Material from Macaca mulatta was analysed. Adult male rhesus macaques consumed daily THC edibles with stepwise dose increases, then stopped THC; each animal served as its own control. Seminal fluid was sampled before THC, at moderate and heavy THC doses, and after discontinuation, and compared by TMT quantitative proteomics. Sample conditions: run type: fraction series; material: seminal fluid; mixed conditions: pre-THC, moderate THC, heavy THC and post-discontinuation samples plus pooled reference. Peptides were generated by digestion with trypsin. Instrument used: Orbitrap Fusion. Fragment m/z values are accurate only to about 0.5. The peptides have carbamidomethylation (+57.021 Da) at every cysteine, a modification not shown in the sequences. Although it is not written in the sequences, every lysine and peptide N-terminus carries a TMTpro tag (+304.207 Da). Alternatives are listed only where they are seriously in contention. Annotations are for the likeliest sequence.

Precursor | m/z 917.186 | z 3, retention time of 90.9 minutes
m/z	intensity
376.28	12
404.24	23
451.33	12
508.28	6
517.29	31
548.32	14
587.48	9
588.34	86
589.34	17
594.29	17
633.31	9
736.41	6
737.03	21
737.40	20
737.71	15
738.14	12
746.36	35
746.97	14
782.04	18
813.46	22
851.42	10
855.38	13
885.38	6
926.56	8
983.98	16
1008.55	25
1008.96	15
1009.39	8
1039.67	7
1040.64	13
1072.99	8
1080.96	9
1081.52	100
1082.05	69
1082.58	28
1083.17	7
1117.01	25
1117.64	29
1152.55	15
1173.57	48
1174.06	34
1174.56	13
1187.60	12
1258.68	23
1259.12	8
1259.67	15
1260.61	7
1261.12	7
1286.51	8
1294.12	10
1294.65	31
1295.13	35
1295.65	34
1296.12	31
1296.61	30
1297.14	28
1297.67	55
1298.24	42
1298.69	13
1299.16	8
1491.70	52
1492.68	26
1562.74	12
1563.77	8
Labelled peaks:
376.28 → a1+
404.24 → b1+
451.33 → y1+
517.29 → b2+
588.34 → b3+
594.29 → b8++
633.31 → y8++
736.41 → y3+
737.40 → y10-H2O++
746.36 → y10++
782.04 → y11++
813.46 → b5+
855.38 → y12++
926.56 → b6+
1040.64 → b7+
1081.52 → y6+
1082.05 → y16++
1117.01 → y17++
1152.55 → y7+
1173.57 → y18++
1187.60 → b8+
1258.68 → b9+
1491.70 → y10+
1492.68 → y10+ 13C
1562.74 → y11+
1563.77 → y11+ 13C
Match: VLAPQINFAPEIASEEERK
Confidence in the match: secure, 99%
Formula: C111[13C]14H203N27[15N]4O37; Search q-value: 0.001; Order taken from the database: P4-Q5, P10-E11, S14-E16, E17-R18